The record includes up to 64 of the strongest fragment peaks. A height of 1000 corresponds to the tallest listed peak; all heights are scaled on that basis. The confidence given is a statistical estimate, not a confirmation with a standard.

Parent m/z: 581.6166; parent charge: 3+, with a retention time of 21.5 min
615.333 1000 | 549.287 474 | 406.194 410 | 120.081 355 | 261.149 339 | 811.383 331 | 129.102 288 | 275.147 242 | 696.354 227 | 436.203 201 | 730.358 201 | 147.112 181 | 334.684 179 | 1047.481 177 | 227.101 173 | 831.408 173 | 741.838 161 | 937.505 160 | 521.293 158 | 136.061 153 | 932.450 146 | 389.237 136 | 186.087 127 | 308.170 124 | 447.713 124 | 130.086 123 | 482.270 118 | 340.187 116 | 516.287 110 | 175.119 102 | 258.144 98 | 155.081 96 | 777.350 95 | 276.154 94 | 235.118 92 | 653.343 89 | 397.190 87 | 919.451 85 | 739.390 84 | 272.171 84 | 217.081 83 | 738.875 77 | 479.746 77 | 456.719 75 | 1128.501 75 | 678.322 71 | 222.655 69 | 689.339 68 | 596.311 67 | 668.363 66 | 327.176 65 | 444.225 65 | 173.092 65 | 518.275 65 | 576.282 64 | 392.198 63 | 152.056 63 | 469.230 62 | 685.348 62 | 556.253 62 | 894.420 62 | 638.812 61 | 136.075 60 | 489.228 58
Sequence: (fo)-HRNLFDTTDPEIEK
Probability: 0.85
Runners-up: none of these (prob. 0.15)
Modifications: formylation on the N-terminus; Elemental formula: C75H115N21O27; Calculated mass: 1741.8271 Da; Mass error: +0.5 ppm; Bond coverage: 11 of 13; Organism: Caulobacter vibrioides; Precursor neutral mass: 1741.828 Da; Order taken from the database: H1-N3
Explained peaks:
120.081: imm. F
129.102: y1-H2O
130.086: y1-NH3
147.112: y1
217.081: DT internal
227.101: PE internal
258.144: y2-H2O
275.147: b4^2+
276.154: y2
308.170: y5^2+
340.187: PEI internal
389.237: y3
397.190: b6-H2O^2+
406.194: b6^2+
436.203: b3
447.713: b7-H2O^2+
456.719: b7^2+
469.230: PEIE internal
518.275: y4
521.293: a4
549.287: b4
615.333: y5
668.363: a5
696.354: b5
730.358: y6
811.383: b6
831.408: y7
894.420: b7-H2O
932.450: y8
1047.481: y9
1128.501: b9

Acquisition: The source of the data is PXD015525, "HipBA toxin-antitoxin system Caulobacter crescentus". The material is from Caulobacter vibrioides NA1000. Sample conditions: strain: NA1000; material: cells; genotype: wild type; time: exponential phase; medium: PYE; extract: SCX fraction, IMAC phosphopeptide enrichment. Proteins were subjected to digestion with trypsin. Tandem mass spectra were obtained on Q Exactive by means of HCD fragmentation.